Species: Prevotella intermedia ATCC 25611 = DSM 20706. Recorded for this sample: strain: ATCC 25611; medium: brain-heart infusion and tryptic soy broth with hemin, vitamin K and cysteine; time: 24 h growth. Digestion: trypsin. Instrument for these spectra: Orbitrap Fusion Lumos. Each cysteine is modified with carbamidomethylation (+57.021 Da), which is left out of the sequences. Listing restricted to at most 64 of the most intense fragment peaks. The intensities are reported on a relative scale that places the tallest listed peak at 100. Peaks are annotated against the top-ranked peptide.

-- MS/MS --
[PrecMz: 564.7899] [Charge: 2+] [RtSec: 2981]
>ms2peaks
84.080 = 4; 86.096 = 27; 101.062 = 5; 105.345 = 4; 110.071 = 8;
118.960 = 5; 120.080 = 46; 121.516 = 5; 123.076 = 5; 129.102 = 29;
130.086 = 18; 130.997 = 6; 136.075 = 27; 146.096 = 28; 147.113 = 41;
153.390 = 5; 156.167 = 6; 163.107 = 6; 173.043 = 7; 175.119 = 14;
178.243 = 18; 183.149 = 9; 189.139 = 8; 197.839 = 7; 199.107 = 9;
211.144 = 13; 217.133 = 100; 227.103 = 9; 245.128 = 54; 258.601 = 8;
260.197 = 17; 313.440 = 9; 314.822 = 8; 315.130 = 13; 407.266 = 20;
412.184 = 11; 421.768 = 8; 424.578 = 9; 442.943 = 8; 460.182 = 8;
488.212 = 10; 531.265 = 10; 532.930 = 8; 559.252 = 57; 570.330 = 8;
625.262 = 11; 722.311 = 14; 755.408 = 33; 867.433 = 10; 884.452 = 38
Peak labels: 147.11 -> y1+ +K; 260.20 -> y2+ +I; 407.27 -> y3+ +F; 570.33 -> y4+ +Y; 755.41 -> y6+ +NA; 884.45 -> y7+ +E; 245.13 -> b2+ +(+26)-FA; 488.21 -> b4+ +EN; 559.25 -> b5+ +A; 722.31 -> b6+ +Y; 129.10 -> y1-H2O+; 130.09 -> y1-NH3+; 867.43 -> y7-NH3+; 146.10 -> a1+; 217.13 -> a2+; 315.13 -> int(AEN); 84.08 -> imm. K-NH3; 86.10 -> imm. L/I; 120.08 -> imm. F; 136.08 -> imm. Y
Match: (+26)-FAENAYFIK
Est. probability: 85%
Competing matches: anything else (15%)
PTMs: an acetaldehyde adduct on the N-terminus; Calculated monoisotopic mass: 1127.5651 Da; Precursor mass error: +0.1 ppm; Intensity explained: 71%; Cleavages seen: 7 of 8; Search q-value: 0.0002; Observed mass: 1127.565 Da